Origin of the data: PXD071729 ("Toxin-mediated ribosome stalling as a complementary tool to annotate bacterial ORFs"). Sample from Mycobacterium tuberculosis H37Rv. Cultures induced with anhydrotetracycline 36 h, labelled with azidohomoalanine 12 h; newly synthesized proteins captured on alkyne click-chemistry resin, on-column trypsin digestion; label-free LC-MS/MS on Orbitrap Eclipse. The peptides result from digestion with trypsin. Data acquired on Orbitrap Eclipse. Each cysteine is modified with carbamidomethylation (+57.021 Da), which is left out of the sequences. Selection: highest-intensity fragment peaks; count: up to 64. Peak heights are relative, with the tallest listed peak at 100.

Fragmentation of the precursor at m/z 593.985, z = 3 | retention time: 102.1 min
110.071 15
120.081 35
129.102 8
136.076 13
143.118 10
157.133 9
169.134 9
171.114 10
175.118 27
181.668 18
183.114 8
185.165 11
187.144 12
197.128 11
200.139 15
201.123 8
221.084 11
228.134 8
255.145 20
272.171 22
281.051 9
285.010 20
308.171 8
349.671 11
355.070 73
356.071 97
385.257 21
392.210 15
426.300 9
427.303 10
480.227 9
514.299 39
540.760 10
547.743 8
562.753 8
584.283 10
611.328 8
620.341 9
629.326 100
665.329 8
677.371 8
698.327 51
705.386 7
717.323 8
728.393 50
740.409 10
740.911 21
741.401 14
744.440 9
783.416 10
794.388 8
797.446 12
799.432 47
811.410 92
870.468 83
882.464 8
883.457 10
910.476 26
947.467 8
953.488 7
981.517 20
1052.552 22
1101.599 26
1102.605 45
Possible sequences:
#1 FADHLNIVAAVDELPR | high, 99%
Molecular formula: C80H126N22O24
Cleavages seen: 11 of 15
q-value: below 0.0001
Organism: Mycobacterium tuberculosis
Observed mass: 1778.933 Da
Explained peaks:
H immonium 110.071
F immonium 120.081
internal VA-28 143.118
internal VA 171.114
y1 175.118
internal LN-28 200.139
internal LN 228.134
y2-17 255.145
y2 272.171
b6(2+) 349.671
y3 385.257
y4 514.299
b5 584.283
y5 629.326
b6 698.327
y6 728.393
a7 783.416
b7-17 794.388
y7 799.432
b7 811.410
y8 870.468
b8 910.476
b9 981.517
b10 1052.552